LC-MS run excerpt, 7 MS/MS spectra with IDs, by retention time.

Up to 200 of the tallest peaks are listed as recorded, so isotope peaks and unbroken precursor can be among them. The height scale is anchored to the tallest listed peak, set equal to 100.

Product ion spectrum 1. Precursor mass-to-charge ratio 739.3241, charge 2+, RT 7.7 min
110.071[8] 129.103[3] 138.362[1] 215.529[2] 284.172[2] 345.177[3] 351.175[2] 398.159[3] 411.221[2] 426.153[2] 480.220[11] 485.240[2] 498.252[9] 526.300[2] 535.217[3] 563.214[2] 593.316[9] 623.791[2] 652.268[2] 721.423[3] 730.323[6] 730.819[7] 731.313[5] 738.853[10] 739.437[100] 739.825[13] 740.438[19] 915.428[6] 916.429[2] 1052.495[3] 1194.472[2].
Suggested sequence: AC(cam)GHHGMLESNHK
Match confidence: 90%
Lower-ranked matches: n/a
Modified residues: carbamidomethylation on C2
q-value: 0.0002
Order taken from the database: A1-C2, G3-H4, G6-E9, S10-N11, H12-K13
Fragment assignments: 110.07 immonium H, 129.10 y1-H2O, 284.17 y2, 398.16 a4, 426.15 b4, 485.24 y4, 535.22 a5, 563.21 b5, 623.79 y11^2, 730.32 precursor-H2O^2, 730.82 precursor-NH3^2, 915.43 y8, 916.43 y8 iso1, 1052.50 y9, 1194.47 b11

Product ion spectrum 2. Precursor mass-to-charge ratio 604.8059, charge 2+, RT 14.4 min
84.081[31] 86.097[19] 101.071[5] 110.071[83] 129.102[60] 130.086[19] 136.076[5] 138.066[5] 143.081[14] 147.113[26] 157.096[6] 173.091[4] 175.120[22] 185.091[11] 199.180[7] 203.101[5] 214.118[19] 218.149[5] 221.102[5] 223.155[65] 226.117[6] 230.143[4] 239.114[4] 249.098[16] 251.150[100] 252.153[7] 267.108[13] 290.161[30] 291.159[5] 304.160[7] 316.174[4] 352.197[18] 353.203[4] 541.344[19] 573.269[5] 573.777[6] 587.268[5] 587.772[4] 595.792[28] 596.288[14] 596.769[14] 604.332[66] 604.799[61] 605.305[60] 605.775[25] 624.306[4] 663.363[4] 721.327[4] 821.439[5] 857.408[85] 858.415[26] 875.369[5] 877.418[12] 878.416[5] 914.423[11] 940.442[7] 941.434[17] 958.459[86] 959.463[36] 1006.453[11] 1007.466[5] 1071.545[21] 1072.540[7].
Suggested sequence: HLTPQQAEER
Match confidence: 99%
Lower-ranked matches: n/a
Modified residues: none
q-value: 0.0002
Order taken from the database: P4-E8
Fragment assignments: 86.10 immonium L/I, 101.07 immonium Q, 110.07 immonium H, 175.12 y1, 223.16 a2, 226.12 internal-PQ, 251.15 b2, 252.15 b2 iso1, 304.16 y2, 352.20 b3, 353.20 b3 iso1, 595.79 precursor-H2O^2, 596.29 precursor-H2O^2 iso1, 604.80 precursor^2, 605.31 precursor^2 iso1, 857.41 y7, 858.42 y7 iso1, 940.44 y8-H2O, 941.43 y8-NH3, 958.46 y8, 959.46 y8 iso1, 1071.55 y9, 1072.54 y9 iso1

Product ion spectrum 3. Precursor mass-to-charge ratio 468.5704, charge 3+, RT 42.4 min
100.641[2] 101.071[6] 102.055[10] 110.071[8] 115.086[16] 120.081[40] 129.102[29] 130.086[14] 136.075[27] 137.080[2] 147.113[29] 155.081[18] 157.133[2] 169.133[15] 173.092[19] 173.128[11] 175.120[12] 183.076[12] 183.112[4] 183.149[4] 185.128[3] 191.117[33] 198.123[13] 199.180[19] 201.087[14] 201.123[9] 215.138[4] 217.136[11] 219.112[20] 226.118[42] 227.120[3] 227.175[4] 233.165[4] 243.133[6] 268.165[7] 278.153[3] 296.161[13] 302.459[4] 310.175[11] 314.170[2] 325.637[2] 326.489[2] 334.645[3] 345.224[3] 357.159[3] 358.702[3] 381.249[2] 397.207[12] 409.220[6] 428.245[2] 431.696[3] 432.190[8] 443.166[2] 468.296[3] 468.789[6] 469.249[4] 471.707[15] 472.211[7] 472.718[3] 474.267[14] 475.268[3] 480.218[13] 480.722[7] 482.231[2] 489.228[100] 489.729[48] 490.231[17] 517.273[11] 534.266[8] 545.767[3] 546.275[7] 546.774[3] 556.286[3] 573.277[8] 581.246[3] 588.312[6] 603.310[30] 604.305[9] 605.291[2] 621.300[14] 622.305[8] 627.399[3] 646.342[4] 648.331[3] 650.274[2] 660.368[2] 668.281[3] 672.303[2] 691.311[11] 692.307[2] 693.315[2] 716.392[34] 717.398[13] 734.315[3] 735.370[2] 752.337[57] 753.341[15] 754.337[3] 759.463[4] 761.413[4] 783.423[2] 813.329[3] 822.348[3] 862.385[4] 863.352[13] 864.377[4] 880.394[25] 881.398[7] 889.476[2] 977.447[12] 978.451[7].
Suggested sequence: EALLPQMSHSYK
Match confidence: 99%
Lower-ranked matches: n/a
Modified residues: none
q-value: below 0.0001
Order taken from the database: E1-A2
Fragment assignments: 101.07 immonium Q, 102.06 a1, 110.07 immonium H, 129.10 y1-H2O, 130.09 y1-NH3, 136.08 immonium Y, 137.08 immonium Y iso1, 147.11 y1, 157.13 internal-AL-CO, 173.09 a2, 183.08 b2-H2O, 185.13 internal-AL, 198.12 internal-PQ-CO, 199.18 internal-LL-CO, 201.09 b2, 226.12 internal-PQ, 227.12 internal-PQ iso1, 227.18 internal-LL, 296.16 b3-H2O, 310.18 y2, 314.17 b3, 357.16 internal-PQM, 397.21 y3, 431.70 y7-H2O^2, 432.19 y7-NH3^2, 443.17 internal-MSHS, 480.22 y8-H2O^2, 480.72 y8-H2O^2 iso1, 489.23 y8^2, 489.73 y8^2 iso1, 490.23 y8^2 iso2, 534.27 y4, 545.77 y9^2, 581.25 internal-PQMSH, 621.30 y5, 622.31 y5 iso1, 668.28 internal-PQMSHS, 752.34 y6, 753.34 y6 iso1, 862.39 y7-H2O, 880.39 y7, 881.40 y7 iso1, 977.45 y8, 978.45 y8 iso1
Another precursor seems to contribute: AFIEEAVR [z=2] - 175.12 y1, 219.11 b2, 345.22 y3, 474.27 y4, 603.31 y5, 716.39 y6

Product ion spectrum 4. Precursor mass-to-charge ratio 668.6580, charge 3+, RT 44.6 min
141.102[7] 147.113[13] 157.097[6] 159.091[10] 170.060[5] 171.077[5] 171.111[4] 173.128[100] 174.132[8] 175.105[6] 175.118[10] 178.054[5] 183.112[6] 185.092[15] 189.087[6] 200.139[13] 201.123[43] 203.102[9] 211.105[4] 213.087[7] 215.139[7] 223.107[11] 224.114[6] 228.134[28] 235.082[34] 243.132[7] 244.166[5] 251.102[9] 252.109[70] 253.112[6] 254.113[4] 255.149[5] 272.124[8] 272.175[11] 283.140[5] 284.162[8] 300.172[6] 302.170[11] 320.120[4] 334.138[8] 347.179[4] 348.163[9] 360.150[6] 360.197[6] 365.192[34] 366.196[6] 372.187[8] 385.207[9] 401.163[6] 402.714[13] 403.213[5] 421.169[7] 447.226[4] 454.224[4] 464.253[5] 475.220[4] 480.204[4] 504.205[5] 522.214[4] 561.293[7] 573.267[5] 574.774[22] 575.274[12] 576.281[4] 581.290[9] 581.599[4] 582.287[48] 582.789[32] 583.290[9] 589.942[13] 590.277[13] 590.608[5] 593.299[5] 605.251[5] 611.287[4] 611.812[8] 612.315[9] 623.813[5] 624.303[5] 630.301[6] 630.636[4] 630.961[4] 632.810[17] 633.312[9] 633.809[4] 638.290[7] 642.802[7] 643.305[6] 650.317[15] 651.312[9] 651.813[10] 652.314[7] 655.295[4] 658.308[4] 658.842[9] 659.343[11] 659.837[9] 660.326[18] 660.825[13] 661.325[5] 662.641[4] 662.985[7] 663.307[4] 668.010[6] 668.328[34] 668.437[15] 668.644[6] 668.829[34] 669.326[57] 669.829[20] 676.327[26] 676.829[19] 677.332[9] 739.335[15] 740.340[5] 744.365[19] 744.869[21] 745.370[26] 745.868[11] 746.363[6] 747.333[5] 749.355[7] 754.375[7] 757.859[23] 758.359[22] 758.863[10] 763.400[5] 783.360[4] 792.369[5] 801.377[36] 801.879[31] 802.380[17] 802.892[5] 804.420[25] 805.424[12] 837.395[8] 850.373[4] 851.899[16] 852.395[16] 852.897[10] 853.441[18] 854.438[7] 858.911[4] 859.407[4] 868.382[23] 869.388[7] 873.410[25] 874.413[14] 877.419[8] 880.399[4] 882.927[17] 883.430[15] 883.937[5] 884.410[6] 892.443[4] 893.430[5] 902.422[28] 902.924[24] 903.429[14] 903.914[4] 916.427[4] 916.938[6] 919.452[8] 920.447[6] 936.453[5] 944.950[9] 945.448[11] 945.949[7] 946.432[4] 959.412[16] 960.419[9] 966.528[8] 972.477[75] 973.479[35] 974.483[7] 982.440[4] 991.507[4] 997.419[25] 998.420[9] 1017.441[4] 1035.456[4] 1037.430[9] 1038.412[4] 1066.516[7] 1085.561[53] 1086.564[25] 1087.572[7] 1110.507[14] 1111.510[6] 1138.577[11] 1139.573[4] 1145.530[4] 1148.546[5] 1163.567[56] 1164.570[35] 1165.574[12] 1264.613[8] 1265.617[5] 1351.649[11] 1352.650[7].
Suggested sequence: SLTTSYSTPFDSRPTSEK
Match confidence: 99%
Lower-ranked matches: n/a
Modified residues: none
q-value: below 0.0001
Order taken from the database: S1-L2, S12-E17
Fragment assignments: 147.11 y1, 173.13 a2, 174.13 a2 iso1, 183.11 b2-H2O, 201.12 b2, 284.16 b3-H2O, 302.17 b3, 385.21 b4-H2O, 402.71 y7^2, 403.21 y7^2 iso1, 582.29 y10^2, 582.79 y10^2 iso1, 583.29 y10^2 iso2, 624.30 y11-NH3^2, 632.81 y11^2, 633.31 y11^2 iso1, 633.81 y11^2 iso2, 662.99 precursor-NH3^3, 676.33 y12^2, 676.83 y12^2 iso1, 677.33 y12^2 iso2, 757.86 y13^2, 758.36 y13^2 iso1, 758.86 y13^2 iso2, 792.37 y14-H2O^2, 801.38 y14^2, 801.88 y14^2 iso1, 802.38 y14^2 iso2, 804.42 y7, 805.42 y7 iso1, 851.90 y15^2, 852.40 y15^2 iso1, 852.90 y15^2 iso2, 902.42 y16^2, 902.92 y16^2 iso1, 903.43 y16^2 iso2, 919.45 y8, 1066.52 y9, 1163.57 y10, 1164.57 y10 iso1, 1165.57 y10 iso2, 1264.61 y11, 1265.62 y11 iso1, 1351.65 y12, 1352.65 y12 iso1
Another precursor seems to contribute: ATQAIVVDTTYR [z=2] - 175.12 y1, 372.19 b4, 754.38 y6, 853.44 y7, 966.53 y8

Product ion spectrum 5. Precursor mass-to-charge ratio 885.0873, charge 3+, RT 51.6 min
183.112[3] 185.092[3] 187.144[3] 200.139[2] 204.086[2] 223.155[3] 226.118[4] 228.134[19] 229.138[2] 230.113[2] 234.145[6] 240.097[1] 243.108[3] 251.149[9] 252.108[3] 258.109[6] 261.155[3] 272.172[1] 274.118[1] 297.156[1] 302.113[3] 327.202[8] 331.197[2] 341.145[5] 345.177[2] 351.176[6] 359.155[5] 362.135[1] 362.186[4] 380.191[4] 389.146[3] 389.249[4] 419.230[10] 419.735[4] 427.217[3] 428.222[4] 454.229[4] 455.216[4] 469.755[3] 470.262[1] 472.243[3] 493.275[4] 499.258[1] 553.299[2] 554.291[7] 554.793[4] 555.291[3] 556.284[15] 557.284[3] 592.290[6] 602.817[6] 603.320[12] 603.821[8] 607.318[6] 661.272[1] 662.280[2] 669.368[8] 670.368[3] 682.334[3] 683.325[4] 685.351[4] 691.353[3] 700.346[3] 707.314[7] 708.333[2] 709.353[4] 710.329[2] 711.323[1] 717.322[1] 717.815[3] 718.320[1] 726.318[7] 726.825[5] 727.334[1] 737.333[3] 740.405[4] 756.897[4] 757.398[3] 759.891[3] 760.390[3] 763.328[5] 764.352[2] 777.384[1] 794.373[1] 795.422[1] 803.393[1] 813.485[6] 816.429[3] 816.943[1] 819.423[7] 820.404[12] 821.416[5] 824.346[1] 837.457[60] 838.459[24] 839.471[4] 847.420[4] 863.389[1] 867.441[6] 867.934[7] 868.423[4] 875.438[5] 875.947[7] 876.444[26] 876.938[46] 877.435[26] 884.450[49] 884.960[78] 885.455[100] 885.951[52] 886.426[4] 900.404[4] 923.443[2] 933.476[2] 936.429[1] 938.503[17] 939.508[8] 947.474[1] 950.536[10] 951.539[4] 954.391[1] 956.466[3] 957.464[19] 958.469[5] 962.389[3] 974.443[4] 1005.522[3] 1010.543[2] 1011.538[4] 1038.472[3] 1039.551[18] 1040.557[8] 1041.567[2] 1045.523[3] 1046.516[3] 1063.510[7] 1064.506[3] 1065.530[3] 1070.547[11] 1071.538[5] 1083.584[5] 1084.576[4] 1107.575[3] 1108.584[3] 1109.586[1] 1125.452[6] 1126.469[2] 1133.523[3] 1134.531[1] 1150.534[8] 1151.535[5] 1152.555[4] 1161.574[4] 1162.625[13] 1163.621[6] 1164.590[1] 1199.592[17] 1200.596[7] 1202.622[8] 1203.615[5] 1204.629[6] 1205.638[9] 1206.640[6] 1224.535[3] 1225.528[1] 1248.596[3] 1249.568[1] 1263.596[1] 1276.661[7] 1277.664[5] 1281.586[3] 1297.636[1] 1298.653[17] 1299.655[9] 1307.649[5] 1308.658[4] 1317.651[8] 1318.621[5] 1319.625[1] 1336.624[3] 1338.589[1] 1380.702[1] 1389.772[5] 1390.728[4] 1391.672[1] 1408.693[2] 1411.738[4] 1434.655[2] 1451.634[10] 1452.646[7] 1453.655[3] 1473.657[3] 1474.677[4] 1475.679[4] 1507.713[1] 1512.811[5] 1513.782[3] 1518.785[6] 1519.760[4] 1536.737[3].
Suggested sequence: LNVYKNDSESWDYTTPAIGAGSHK
Match confidence: 99%
Lower-ranked matches: n/a
Modified residues: none
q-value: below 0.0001
Order taken from the database: L1-N2, Y4-D7, S8-E9, G21-K24
Fragment assignments: 200.14 a2, 228.13 b2, 229.14 b2 iso1, 327.20 b3, 362.19 y8-NH3^2, 389.15 internal-SWD, 419.23 y9^2, 419.74 y9^2 iso1, 428.22 y4, 469.76 y10^2, 470.26 y10^2 iso1, 499.26 y5, 556.28 y6, 557.28 y6 iso1, 669.37 y7, 670.37 y7 iso1, 717.32 b12-H2O^2, 717.82 b12-NH3^2, 718.32 b12-NH3^2 iso1, 726.32 b12^2, 726.83 b12^2 iso1, 740.41 y8, 837.46 y9, 838.46 y9 iso1, 847.42 b7, 900.40 b15-NH3^2, 938.50 y10, 939.51 y10 iso1, 1039.55 y11, 1040.56 y11 iso1, 1041.57 y11 iso2, 1063.51 b9, 1064.51 b9 iso1, 1133.52 b10-NH3, 1134.53 b10-NH3 iso1, 1150.53 b10, 1151.54 b10 iso1, 1202.62 y12, 1203.62 y12 iso1, 1317.65 y13, 1318.62 b11-H2O, 1319.63 b11-H2O iso1, 1336.62 b11, 1451.63 b12, 1452.65 b12 iso1, 1453.66 b12 iso2
Another precursor seems to contribute: HLEINPDHPVIDTLR [z=2] - 251.15 b2, 380.19 b3, 389.25 y3, 493.28 b4, 607.32 b5, 813.49 y7, 950.54 y8, 1162.63 y10, 1276.66 y11, 1518.79 y13

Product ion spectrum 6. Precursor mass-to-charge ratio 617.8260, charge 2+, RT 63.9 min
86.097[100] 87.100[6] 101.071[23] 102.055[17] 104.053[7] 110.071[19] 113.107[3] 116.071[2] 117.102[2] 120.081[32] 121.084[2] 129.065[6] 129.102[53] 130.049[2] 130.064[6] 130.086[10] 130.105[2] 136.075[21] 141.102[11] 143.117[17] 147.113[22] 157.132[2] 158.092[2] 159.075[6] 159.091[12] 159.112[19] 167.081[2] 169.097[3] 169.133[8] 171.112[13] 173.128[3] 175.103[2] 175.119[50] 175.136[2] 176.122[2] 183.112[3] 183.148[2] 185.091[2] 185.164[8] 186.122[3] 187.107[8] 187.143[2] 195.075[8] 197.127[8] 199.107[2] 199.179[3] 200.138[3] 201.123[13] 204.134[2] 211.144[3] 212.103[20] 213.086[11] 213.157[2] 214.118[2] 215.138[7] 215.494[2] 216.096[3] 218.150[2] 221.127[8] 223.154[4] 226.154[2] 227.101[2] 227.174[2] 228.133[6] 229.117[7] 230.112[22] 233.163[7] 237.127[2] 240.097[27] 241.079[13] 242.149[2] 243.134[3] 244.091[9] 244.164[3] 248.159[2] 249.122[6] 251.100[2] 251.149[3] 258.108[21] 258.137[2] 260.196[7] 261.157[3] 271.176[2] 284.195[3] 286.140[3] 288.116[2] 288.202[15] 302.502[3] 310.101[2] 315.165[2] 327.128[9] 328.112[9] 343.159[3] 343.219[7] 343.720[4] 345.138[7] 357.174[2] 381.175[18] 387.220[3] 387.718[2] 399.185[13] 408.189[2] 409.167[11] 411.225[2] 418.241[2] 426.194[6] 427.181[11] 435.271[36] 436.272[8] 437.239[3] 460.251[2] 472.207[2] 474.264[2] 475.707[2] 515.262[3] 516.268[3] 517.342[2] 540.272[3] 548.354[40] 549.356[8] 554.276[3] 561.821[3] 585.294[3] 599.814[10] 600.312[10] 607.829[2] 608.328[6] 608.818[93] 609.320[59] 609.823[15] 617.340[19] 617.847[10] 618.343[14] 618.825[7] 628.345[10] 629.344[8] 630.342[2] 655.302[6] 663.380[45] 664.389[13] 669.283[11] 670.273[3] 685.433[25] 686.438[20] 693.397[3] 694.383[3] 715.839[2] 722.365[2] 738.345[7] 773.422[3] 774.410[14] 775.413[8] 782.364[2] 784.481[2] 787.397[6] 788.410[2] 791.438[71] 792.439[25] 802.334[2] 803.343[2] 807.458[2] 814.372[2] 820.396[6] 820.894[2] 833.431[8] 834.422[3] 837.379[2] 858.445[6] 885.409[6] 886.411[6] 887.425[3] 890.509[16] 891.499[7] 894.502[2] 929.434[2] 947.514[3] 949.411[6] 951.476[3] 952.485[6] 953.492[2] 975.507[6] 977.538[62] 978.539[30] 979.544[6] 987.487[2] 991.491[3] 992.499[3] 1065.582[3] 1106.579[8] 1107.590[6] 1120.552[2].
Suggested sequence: QESVQDIFIR
Match confidence: 99%
Lower-ranked matches: n/a
Modified residues: none
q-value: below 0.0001
Order taken from the database: none
Fragment assignments: 86.10 immonium L/I, 87.10 immonium L/I iso1, 101.07 a1, 102.06 immonium E, 120.08 immonium F, 121.08 immonium F iso1, 158.09 y1-NH3, 159.11 internal-SV-CO, 169.10 internal-SV-H2O, 175.12 y1, 176.12 y1 iso1, 187.11 internal-SV, 200.14 internal-VQ-CO, 201.12 internal-DI-CO, 216.10 internal-QD-CO, 228.13 internal-VQ, 229.12 internal-DI, 230.11 a2, 233.16 internal-IF-CO, 240.10 b2-H2O, 241.08 b2-NH3, 244.09 internal-QD, 258.11 b2, 261.16 internal-IF, 271.18 y2-NH3, 288.20 y2, 315.17 internal-SVQ, 327.13 b3-H2O, 328.11 b3-NH3, 343.16 internal-VQD, 345.14 b3, 357.17 internal-QDI, 387.22 y6-H2O^2, 418.24 y3-NH3, 426.19 b4-H2O, 427.18 b4-NH3, 435.27 y3, 436.27 y3 iso1, 437.24 y7-NH3^2, 548.35 y4, 549.36 y4 iso1, 608.82 precursor-H2O^2, 609.32 precursor-H2O^2 iso1, 609.82 precursor-H2O^2 iso2, 663.38 y5, 664.39 y5 iso1, 669.28 b6-H2O, 773.42 y6-H2O, 774.41 y6-NH3, 775.41 y6-NH3 iso1, 782.36 b7-H2O, 791.44 y6, 792.44 y6 iso1, 890.51 y7, 929.43 b8-H2O, 977.54 y8, 978.54 y8 iso1, 979.54 y8 iso2, 1106.58 y9, 1107.59 y9 iso1
Another precursor seems to contribute: TYLHLPPEIVPATLKR [z=3] - 515.26 b4, 517.34 y4, 628.35 b5, 685.43 y6

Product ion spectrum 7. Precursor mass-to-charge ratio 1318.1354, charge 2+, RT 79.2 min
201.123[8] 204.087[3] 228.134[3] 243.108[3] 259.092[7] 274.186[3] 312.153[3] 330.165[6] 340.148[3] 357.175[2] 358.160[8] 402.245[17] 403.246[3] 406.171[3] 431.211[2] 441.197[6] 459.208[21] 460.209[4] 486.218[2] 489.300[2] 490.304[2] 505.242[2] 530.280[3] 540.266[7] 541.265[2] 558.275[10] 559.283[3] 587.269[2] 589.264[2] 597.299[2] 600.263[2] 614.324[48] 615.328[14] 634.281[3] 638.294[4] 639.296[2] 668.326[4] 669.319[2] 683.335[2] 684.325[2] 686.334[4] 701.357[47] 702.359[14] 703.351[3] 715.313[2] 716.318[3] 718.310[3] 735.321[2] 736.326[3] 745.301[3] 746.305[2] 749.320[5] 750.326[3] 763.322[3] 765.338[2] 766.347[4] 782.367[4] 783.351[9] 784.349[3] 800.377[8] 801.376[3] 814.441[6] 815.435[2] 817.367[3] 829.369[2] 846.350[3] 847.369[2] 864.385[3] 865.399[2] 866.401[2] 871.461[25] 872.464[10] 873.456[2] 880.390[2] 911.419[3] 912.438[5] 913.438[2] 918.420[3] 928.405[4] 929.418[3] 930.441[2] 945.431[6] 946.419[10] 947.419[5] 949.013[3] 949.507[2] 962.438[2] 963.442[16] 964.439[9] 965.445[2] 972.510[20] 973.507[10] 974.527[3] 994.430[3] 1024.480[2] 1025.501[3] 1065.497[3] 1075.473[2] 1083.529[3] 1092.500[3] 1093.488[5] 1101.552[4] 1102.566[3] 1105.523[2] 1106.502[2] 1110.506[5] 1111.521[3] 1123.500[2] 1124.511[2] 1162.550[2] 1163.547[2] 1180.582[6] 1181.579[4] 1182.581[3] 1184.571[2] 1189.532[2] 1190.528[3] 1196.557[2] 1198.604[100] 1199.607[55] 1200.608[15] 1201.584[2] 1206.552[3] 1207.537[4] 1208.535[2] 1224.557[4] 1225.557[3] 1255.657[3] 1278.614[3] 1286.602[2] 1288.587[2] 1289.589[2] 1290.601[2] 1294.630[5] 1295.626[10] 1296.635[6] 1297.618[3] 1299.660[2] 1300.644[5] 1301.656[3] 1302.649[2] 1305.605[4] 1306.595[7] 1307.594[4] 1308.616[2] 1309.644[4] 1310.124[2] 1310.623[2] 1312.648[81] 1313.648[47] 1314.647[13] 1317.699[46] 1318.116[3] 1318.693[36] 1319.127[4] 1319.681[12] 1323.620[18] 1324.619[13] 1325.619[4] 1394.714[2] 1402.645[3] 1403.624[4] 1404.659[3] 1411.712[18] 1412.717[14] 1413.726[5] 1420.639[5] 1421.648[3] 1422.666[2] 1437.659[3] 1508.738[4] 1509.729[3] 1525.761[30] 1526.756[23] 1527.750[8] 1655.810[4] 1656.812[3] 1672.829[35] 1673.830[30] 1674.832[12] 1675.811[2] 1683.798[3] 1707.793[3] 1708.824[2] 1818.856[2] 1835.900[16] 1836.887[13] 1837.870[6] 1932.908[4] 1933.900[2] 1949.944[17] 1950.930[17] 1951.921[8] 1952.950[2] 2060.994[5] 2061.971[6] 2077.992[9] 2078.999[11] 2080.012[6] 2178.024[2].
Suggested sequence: TVEEVQNYFNVNPETGLSPDQVR
Match confidence: 99%
Lower-ranked matches: n/a
Modified residues: none
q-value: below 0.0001
Order taken from the database: T1-V2, P19-D20, V22-R23
Fragment assignments: 201.12 b2, 228.13 internal-VQ, 243.11 internal-QN, 259.09 internal-EE, 274.19 y2, 312.15 b3-H2O, 330.17 b3, 340.15 internal-VEE-H2O, 357.18 internal-EVQ, 358.16 internal-VEE, 402.25 y3, 403.25 y3 iso1, 406.17 internal-QNY, 431.21 a4, 441.20 b4-H2O, 459.21 b4, 460.21 b4 iso1, 486.22 internal-EEVQ, 505.24 internal-VQNY, 530.28 a5, 540.27 b5-H2O, 541.27 b5-H2O iso1, 558.28 b5, 559.28 b5 iso1, 597.30 y5-NH3, 614.32 y5, 615.33 y5 iso1, 668.33 b6-H2O, 684.33 y6-NH3, 686.33 b6, 701.36 y6, 702.36 y6 iso1, 782.37 b7-H2O, 783.35 b7-NH3, 784.35 b7-NH3 iso1, 800.38 b7, 801.38 b7 iso1, 814.44 y7, 871.46 y8, 872.46 y8 iso1, 945.43 b8-H2O, 946.42 b8-NH3, 947.42 b8-NH3 iso1, 963.44 b8, 964.44 b8 iso1, 965.45 b8 iso2, 972.51 y9, 973.51 y9 iso1, 1092.50 b9-H2O, 1093.49 b9-NH3, 1101.55 y10, 1110.51 b9, 1196.56 a10, 1198.60 y11, 1199.61 y11 iso1, 1200.61 y11 iso2, 1224.56 b10, 1225.56 b10 iso1, 1294.63 y12-H2O, 1295.63 y12-NH3, 1296.64 y12-NH3 iso1, 1305.61 b11-H2O, 1306.60 b11-NH3, 1307.59 b11-NH3 iso1, 1312.65 y12, 1313.65 y12 iso1, 1314.65 y12 iso2, 1323.62 b11, 1324.62 b11 iso1, 1325.62 b11 iso2, 1411.71 y13, 1412.72 y13 iso1, 1413.73 y13 iso2, 1420.64 b12-NH3, 1421.65 b12-NH3 iso1, 1437.66 b12, 1508.74 y14-NH3, 1509.73 y14-NH3 iso1, 1525.76 y14, 1526.76 y14 iso1, 1527.75 y14 iso2, 1655.81 y15-NH3, 1656.81 y15-NH3 iso1, 1672.83 y15, 1673.83 y15 iso1, 1674.83 y15 iso2, 1818.86 y16-NH3, 1835.90 y16, 1932.91 y17-NH3, 1933.90 y17-NH3 iso1, 1949.94 y17, 2077.99 y18, 2079.00 y18 iso1, 2080.01 y18 iso2

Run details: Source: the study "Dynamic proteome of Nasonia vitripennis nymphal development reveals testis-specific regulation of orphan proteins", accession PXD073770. The sample derives from Nasonia vitripennis. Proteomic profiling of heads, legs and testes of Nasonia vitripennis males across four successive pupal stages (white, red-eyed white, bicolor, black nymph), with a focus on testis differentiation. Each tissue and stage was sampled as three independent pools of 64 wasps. The digesting enzyme was trypsin. Instrument for these spectra: Q Exactive HF.